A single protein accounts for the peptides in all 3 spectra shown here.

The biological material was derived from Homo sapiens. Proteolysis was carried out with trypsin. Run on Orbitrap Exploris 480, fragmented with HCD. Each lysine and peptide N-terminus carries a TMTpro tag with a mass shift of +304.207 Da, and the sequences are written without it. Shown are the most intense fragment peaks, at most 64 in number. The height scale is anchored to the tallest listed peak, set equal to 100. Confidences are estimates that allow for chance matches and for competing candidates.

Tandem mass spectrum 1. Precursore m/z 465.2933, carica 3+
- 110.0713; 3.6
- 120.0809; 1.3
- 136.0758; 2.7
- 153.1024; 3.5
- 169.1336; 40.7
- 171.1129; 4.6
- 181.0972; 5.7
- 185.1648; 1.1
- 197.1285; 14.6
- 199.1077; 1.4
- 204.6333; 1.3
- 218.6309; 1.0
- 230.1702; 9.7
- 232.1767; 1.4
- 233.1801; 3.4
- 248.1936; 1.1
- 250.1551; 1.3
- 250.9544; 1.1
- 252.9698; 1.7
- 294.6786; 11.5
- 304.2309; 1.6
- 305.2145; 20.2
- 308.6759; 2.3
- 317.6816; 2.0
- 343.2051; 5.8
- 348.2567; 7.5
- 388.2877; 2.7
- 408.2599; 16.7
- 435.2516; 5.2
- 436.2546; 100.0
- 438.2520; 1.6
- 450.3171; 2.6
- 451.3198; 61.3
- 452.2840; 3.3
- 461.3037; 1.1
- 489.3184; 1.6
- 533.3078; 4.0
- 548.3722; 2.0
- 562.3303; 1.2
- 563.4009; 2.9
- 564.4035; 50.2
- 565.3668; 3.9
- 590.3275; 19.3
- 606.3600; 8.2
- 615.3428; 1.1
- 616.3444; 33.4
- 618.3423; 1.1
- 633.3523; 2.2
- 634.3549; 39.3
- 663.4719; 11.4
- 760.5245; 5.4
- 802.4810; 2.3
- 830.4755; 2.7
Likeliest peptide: MPTPVIK (0.99)
Fragment assignments: 169.1336 internal-PV-CO; 171.1129 internal-PT-CO; 181.0972 internal-PT-H2O; 197.1285 internal-PV; 199.1077 internal-PT; 305.2145 whole tag; 408.2599 a1; 436.2546 b1; 451.3198 y1; 533.3078 b2; 564.4035 y2; 606.3600 a3; 616.3444 b3-H2O; 634.3549 b3; 663.4719 y3; 760.5245 y4; 802.4810 a5; 830.4755 b5

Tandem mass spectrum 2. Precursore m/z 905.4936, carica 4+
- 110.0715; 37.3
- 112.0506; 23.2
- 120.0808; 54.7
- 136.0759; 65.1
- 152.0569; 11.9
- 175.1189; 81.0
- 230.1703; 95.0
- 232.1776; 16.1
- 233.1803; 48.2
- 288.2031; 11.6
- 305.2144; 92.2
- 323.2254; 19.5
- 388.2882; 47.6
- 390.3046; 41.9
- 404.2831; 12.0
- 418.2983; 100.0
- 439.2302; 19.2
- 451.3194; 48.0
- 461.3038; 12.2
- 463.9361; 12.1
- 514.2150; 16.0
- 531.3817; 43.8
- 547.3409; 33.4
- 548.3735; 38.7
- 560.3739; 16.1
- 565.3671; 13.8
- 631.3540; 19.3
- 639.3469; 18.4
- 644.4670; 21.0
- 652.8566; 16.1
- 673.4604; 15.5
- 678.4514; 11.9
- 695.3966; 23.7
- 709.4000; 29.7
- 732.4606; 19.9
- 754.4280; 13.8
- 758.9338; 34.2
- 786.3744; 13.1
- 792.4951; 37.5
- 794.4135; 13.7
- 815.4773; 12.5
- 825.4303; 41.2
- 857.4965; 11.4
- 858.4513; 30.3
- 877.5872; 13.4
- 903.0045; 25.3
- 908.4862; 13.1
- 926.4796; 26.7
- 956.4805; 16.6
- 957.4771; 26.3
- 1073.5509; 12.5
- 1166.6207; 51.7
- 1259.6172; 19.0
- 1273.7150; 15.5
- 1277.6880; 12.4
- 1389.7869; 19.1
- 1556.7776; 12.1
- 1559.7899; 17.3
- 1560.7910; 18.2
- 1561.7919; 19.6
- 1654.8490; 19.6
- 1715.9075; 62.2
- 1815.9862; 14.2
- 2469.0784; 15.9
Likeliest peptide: IEYDTFGELKVPNDKYYGAQTVR (0.99)
Fragment assignments: 120.0808 F immonium; 136.0759 Y immonium; 175.1189 y1; 305.2144 whole tag; 390.3046 a1; 418.2983 b1; 463.9361 y9+++; 547.3409 b2; 631.3540 y6; 695.3966 y9++; 732.4606 internal-GELK; 794.4135 y7; 825.4303 b4; 858.4513 y12++; 903.0045 b10++; 926.4796 b5; 957.4771 y8; 1073.5509 b6; 1259.6172 b8; 1273.7150 y17++; 1389.7869 y9; 1715.9075 y12

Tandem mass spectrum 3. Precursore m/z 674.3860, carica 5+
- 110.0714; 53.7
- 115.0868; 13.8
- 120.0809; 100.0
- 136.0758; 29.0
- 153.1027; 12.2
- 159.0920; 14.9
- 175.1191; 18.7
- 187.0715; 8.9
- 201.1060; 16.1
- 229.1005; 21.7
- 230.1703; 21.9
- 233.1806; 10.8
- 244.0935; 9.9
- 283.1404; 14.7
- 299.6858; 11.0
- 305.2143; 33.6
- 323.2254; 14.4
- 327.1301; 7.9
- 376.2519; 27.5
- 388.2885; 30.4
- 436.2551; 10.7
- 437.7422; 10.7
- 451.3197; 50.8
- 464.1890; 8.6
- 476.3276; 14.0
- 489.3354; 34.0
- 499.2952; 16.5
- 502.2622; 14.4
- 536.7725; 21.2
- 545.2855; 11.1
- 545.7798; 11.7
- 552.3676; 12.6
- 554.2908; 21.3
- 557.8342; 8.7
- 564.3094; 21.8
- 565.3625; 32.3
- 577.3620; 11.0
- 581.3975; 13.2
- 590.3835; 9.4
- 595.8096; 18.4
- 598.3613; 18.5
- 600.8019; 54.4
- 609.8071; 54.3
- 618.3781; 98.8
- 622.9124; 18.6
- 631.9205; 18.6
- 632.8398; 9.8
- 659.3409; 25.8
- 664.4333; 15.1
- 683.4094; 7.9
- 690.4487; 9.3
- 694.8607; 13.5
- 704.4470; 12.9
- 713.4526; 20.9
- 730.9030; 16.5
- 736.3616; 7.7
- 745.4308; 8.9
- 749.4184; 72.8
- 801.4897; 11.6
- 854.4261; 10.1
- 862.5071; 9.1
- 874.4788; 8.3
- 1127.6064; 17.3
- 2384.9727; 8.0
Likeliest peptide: AIEMLGGELGSKIPVHPNDHVNK (0.99)
Fragment assignments: 110.0714 H immonium; 244.0935 internal-GGE; 305.2143 whole tag; 327.1301 internal-PND; 376.2519 b1; 451.3197 y1; 464.1890 internal-HPND; 489.3354 b2; 545.2855 internal-PVHPN; 564.3094 y7++; 565.3625 y2; 577.3620 internal-GSK; 590.3835 a3; 618.3781 b3; 632.8398 y8++; 664.4333 y3; 690.4487 internal-LGSK; 730.9030 y10++; 749.4184 b4; 801.4897 y4; 862.5071 b5; 1127.6064 y7

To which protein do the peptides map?
Fumarate hydratase, mitochondrial (FH, P07954).

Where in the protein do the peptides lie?
IEYDTFGELKVPNDKYYGAQTVR (52-74), MPTPVIK (88-94), AIEMLGGELGSKIPVHPNDHVNK (161-183).

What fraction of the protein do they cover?
covered=53; length=510 residues; coverage=10%